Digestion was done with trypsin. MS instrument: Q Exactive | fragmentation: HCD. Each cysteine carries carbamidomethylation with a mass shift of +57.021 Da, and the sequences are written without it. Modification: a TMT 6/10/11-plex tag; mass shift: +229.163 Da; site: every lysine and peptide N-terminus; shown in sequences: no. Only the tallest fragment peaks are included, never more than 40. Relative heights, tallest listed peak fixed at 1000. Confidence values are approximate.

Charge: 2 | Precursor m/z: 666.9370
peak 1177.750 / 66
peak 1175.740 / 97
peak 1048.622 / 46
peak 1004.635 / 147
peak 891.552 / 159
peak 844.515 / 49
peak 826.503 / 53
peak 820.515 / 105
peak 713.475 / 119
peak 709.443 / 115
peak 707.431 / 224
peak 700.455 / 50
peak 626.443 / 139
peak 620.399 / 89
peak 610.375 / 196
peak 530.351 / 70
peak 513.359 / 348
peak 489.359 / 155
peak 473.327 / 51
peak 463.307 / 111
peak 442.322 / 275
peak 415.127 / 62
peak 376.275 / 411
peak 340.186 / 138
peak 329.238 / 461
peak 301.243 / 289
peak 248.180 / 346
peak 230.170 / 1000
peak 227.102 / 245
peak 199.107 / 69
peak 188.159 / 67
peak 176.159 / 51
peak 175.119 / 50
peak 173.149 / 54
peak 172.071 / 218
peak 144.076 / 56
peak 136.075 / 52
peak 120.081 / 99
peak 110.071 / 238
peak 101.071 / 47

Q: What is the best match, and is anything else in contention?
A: VIAISMLK - firm

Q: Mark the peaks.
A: 230.170 (tag ion), 301.243 (a1), 329.238 (b1), 376.275 (y1), 442.322 (b2), 489.359 (y2), 513.359 (b3), 620.399 (y3), 626.443 (b4), 707.431 (y4), 713.475 (b5), 820.515 (y5), 826.503 (b6-H2O), 844.515 (b6), 891.552 (y6), 1004.635 (y7)

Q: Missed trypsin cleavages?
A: No missed cleavages.